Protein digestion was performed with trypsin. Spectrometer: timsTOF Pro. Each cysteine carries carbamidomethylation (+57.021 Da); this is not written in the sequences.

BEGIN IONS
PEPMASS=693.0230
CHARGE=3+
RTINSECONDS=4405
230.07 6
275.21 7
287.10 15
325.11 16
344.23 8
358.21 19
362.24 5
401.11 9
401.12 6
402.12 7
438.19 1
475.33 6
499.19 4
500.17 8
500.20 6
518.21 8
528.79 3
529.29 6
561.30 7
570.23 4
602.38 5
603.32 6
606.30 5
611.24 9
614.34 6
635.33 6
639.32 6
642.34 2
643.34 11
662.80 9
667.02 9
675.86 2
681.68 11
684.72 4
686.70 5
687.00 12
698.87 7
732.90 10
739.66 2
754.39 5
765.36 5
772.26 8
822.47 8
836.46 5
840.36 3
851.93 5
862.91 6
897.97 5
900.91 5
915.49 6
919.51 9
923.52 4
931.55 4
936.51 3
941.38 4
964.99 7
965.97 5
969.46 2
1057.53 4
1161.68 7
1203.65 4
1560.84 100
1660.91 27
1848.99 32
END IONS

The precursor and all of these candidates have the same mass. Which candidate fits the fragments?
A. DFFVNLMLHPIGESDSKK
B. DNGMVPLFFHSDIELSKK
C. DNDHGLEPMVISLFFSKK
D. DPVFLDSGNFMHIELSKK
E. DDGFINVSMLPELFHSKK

It's B: DNGMVPLFFHSDIELSKK. Matches among the b and y ions: 3 for A, 11 for B, 4 for C, 4 for D and 3 for E.

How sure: 0.99
Fragment assignments:
1560.84	y13
358.21	int PLF
287.10	b3
687.00	precursor-H2O(3+)
401.11	b4-NH3
919.51	y8
344.23	y3-H2O
500.17	b5-NH3
275.21	y2
915.49	y16-H2O(2+)
475.33	y4
230.07	b2
362.24	y3
965.97	b17(2+)
1203.65	y10
499.19	b5-H2O
528.79	y9(2+)
642.34	int PLFFH
675.86	y11(2+)